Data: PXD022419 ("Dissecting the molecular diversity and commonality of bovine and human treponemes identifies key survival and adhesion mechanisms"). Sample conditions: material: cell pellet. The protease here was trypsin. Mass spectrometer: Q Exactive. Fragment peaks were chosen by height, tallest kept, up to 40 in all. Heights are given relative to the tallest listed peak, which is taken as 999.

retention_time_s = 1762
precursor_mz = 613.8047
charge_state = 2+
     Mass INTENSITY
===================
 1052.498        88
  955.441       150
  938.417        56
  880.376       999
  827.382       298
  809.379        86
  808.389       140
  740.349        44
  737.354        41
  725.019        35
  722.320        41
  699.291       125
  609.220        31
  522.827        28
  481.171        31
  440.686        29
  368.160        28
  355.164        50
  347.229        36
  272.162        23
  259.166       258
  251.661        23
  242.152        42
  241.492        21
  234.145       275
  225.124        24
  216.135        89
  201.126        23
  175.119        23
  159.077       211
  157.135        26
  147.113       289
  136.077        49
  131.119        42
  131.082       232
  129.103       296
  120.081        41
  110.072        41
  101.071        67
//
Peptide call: SALQSANADLSK plus a sodium ion in place of a proton (+21.982 Da), site not determined, 90%
Precursor neutral mass: 1225.595 Da
Explained peaks: Imm-Q = 101.071, y1-H2O = 129.103, a2 = 131.082, y1 = 147.113, b2 = 159.077, y2-H2O = 216.135, y2 = 234.145, LQ internal = 242.152, b3 = 272.162, y3 = 347.229, y7 = 740.349, y8-H2O = 809.379, y8 = 827.382, b9 = 880.376, y9-NH3 = 938.417, y9 = 955.441